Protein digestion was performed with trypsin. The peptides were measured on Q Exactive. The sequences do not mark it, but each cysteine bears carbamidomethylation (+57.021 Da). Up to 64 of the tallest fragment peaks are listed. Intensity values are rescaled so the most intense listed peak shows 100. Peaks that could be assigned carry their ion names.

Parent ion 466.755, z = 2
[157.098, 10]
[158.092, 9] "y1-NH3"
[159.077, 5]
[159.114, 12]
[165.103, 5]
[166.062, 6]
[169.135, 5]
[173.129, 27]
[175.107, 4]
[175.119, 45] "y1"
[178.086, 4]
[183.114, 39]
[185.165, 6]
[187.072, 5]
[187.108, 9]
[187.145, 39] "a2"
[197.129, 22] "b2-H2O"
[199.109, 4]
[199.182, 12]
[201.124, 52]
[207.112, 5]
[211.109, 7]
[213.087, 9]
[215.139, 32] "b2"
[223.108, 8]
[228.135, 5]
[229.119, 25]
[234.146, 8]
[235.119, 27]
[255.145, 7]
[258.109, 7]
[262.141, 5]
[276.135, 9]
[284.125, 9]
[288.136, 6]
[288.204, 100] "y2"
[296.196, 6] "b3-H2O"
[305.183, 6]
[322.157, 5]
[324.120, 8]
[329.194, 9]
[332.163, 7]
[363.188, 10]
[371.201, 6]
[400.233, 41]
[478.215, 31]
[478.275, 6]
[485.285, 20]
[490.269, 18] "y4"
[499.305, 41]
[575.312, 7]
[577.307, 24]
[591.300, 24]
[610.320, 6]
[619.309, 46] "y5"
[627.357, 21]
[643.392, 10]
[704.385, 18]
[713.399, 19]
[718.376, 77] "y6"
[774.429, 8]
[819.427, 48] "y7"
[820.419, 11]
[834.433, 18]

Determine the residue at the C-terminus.
R, that is, arginine.

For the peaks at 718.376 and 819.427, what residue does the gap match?
The distance between the peaks is 101.051, which fits the residue mass of threonine (T), 101.048.

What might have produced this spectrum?
1. ITVESDIR, probability 99%